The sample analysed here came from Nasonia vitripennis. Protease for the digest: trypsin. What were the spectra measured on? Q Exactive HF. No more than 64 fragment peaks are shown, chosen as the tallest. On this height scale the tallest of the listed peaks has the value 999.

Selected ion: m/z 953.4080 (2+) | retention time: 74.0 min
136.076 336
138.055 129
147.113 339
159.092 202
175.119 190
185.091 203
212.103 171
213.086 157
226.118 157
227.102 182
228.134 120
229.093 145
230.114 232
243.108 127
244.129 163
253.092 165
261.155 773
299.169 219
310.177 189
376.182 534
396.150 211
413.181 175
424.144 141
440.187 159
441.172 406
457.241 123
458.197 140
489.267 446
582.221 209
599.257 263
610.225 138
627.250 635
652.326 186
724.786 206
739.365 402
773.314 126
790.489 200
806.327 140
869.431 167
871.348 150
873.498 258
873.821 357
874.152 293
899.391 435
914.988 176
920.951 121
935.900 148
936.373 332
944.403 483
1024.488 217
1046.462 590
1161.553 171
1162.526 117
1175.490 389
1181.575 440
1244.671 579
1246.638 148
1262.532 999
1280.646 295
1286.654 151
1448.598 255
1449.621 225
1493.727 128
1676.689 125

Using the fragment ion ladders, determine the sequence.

The precursor ion at m/z 953.4080 carries charge 2+, so its neutral mass is 1904.801 Da.

Series: y; read from: C-terminus; start: water plus a proton (19.018):
y1 147.113: +128.095 = K
y2 261.155: +114.042 = N
y3 376.182: +115.027 = D
y4 489.267: +113.085 = L/I
y5 652.326: +163.059 = Y
y6 739.365: +87.039 = S
y7 899.391: +160.026 = C(+57.02)
y8 1046.462: +147.071 = F
y9 1175.490: +129.028 = E
y10 1262.532: +87.042 = S
y11 1448.598: +186.066 = W
y13 1676.689: +228.091 = possibly M + P, or N + N (order not shown)
Beyond the last y ion, up to the whole peptide (MH+): 229.12 = possibly Q + T (order not shown)

b ions in order from the N-terminus, measured from a proton (1.007):
b2 230.114: +229.107 = possibly Q + T (order not shown)
b4 458.197: +228.083 = possibly M + P, or N + N (order not shown)

These singly charged ions give only part of the sequence: (229.107 Da)(228.083 Da)WSEFC[+57.0215]SYLDNK. L is written for L/I.

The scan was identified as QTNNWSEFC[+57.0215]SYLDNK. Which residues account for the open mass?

229.107 = QT (calculated 229.106)
228.083 = NN (calculated 228.086)
Peptide mass: 1904.800 Da (calculated).

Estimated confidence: 99%
Fragment assignments:
y10	1262.53
y2	261.16
b5-NH3	627.25
y8	1046.46
y3	376.18
prec-H2O^2+	944.40
y4	489.27
y7	899.39
b4-NH3	441.17
y6	739.37
y9	1175.49
y1	147.11
imm. Y	136.08
y11	1448.60
b2	230.11
imm. W	159.09
y5	652.33
b2-H2O	212.10
y2-NH3	244.13
b4-H2O	440.19
b2-NH3	213.09
internal NN	229.09
b4	458.20
y12-NH3^2+	773.31
y13	1676.69